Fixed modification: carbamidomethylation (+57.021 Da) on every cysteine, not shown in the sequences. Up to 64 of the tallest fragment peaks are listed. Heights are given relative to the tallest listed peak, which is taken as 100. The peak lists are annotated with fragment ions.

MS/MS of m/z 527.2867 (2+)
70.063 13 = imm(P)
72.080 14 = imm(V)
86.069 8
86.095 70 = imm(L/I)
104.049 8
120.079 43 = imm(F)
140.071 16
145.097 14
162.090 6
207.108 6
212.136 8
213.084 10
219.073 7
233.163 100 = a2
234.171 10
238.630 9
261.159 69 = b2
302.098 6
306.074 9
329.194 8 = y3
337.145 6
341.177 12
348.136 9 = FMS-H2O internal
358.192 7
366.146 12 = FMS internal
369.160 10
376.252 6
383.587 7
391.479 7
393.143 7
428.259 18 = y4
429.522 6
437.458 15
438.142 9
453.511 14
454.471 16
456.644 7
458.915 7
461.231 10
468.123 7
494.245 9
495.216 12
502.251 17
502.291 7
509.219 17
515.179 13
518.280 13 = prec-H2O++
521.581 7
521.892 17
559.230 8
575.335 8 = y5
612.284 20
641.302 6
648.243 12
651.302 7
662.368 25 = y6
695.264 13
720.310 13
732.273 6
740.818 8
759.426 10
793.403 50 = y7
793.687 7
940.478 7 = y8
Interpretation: LFMSFVGPR
Confidence: 90%
Modifications: none | Precursor mass error: +10.5 ppm | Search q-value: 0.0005 | Observed mass: 1052.559 Da | Order not fixed by the main ion series: G7-R9

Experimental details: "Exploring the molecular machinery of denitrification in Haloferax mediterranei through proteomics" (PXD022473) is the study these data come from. The origin of the sample is Haloferax mediterranei ATCC 33500. Conditions of this sample: strain: R-4 (ATCC 33500); material: membrane fraction (detergent micelles); genotype: wild type; treatment: anaerobic with 50 mM nitrate (denitrifying); time: 6 days anaerobic incubation; medium: 20% salt water with 0.5% yeast extract; extract: Triton X-100 solubilised membrane proteins; method: reversed-phase peptide LC, positive ESI QTOF, Auto MS/MS. The proteins underwent trypsin digestion. MS/MS fragmentation: CID.